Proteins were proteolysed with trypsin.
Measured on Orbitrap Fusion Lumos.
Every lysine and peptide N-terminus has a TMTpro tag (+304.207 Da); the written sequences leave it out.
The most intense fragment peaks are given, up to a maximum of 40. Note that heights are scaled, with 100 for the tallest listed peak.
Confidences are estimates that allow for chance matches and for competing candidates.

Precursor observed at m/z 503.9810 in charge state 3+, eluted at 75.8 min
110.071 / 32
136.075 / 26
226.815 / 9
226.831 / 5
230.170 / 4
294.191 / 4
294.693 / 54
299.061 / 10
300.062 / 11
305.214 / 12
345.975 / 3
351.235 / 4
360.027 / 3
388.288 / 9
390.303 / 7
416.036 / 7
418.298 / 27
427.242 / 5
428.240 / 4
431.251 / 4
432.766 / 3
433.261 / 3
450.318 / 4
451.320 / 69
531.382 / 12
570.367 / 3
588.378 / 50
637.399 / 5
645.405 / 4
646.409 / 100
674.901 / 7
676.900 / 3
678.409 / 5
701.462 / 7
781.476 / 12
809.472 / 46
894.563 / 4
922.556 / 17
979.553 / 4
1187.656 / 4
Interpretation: ILDYLHK (99%)
Modifications: only the fixed ones; Calculated mass: 1508.9212 Da; Intensity explained: 81%; Cleavages seen: 6 of 6; Precursor neutral mass: 1508.921 Da; Residues the ladder does not order: none
Marked peaks: 646.409 b3, 451.320 y1, 294.693 y2^2, 588.378 y2, 809.472 b4, 110.071 imm. H, 418.298 b1, 136.075 imm. Y, 922.556 b5, 781.476 a4, 531.382 b2, 305.214 whole tag, 390.303 a1, 701.462 y3, 894.563 a5, 351.235 y3^2, 979.553 y5, 570.367 y2-H2O, 432.766 y4^2